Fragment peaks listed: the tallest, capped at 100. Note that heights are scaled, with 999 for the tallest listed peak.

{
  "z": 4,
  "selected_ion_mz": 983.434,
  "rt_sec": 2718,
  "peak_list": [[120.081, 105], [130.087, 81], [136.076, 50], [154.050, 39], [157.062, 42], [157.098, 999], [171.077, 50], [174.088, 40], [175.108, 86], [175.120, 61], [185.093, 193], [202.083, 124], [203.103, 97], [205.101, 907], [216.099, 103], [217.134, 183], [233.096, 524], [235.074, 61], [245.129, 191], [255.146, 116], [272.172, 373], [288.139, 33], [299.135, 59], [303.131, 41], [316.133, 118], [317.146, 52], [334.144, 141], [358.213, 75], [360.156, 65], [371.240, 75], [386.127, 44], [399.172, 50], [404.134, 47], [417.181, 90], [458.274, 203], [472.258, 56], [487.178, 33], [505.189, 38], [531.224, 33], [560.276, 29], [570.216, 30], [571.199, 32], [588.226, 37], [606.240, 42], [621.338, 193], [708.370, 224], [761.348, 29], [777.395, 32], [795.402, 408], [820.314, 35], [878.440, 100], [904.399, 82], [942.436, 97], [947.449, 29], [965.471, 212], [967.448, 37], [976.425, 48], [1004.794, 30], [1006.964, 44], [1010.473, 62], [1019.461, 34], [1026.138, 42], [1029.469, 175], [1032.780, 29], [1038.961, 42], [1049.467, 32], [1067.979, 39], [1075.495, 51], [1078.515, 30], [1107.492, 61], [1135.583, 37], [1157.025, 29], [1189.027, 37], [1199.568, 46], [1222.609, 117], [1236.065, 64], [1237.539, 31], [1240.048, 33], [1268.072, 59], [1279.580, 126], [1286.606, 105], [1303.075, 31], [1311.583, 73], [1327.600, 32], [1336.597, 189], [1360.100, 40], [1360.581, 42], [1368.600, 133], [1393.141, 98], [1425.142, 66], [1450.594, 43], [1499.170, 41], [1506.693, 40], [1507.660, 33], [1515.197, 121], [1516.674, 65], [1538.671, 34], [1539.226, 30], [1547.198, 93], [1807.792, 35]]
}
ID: TMTTNSSDPFLNSGTYHSRDESTDSGLSM[Oxidation]SSYSVPR
ID confidence: 99%
Calculated monoisotopic mass: 3929.6956 Da
Matched intensity: 72%
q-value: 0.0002
Taxon: Homo sapiens
Neutral mass: 3929.707 Da
Fragment matches: 175.120 [y1]; 272.172 [y2]; 371.240 [y3]; 458.274 [y4]; 621.338 [y5]; 708.370 [y6]; 795.402 [y7]; 942.436 [y8]; 1029.469 [y9]; 1199.568 [y11]; 1286.606 [y12]; 1038.961 [y19^2]; 1107.492 [y20^2]; 1189.027 [y21^2]; 1311.583 [y24^2]; 1368.600 [y25^2]; 1425.142 [y26^2]; 1547.198 [y28^2]; 233.096 [b2]; 334.144 [b3]; 1049.467 [b19^2]; 255.146 [y2-17]; 777.395 [y7-18]; 878.440 [y8-64]; 965.471 [y9-64]; 1135.583 [y11-64]; 1222.609 [y12-64]; 1006.964 [y19-64^2]; 1075.495 [y20-64^2]; 1157.025 [y21-64^2]; 1279.580 [y24-64^2]; 1336.597 [y25-64^2]; 1393.141 [y26-64^2]; 1515.197 [y28-64^2]; 316.133 [b3-18]; 417.181 [b4-18]; 531.224 [b5-18]; 820.314 [b8-18]; 205.101 [a2]; 174.088 [int(NS-28)]; 175.108 [int(TT-28)]; 185.093 [int(TT-18)]; 202.083 [int(NS)]; 203.103 [int(TT)]; 216.099 [int(TN)]; 217.134 [int(PF-28)]; 235.074 [int(SM[Oxidation])]; 245.129 [int(PF)]; 299.135 [int(TTN-18)]; 303.131 [int(TNS)]; 317.146 [int(TTN)]; 358.213 [int(PFL)]; 360.156 [int(DPF)]; 472.258 [int(PFLN)]; 120.081 [F immonium]; 136.076 [Y immonium]

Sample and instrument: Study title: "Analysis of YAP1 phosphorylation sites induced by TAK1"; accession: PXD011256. Source species: Homo sapiens. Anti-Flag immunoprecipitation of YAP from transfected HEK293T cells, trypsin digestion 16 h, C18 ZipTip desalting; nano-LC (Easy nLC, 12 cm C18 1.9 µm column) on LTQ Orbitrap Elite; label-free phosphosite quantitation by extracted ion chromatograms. Experimental condition: strain: HEK293T; material: cells; genotype: Flag-YAP with HA-TAK1 overexpression; extract: anti-Flag immunoprecipitate (YAP). Protein cleavage by trypsin. Setup: LTQ Orbitrap Elite, HCD.